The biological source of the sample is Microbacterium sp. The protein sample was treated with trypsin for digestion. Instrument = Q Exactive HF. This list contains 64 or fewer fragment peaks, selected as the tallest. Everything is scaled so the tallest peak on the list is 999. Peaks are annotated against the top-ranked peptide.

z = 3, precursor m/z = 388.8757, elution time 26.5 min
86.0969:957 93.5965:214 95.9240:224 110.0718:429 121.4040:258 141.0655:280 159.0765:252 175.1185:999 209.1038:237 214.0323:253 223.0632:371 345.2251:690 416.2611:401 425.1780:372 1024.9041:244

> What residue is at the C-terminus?
Residue: arginine (R).

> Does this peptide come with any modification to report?
Negative.

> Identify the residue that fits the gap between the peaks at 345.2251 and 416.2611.
The spacing of 71.0360 matches alanine (A), whose residue mass is 71.0371.

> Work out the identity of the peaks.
[(175.1185, "y1"), (86.0969, "L/I immonium"), (345.2251, "y3"), (110.0718, "H immonium"), (416.2611, "y4"), (425.1780, "b4"), (209.1038, "b2")]

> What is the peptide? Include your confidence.
HAESPNLAAVR, 0.99

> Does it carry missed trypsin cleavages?
It has none.

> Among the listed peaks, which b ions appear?
b2 and b4.

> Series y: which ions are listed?
y1, y3 and y4.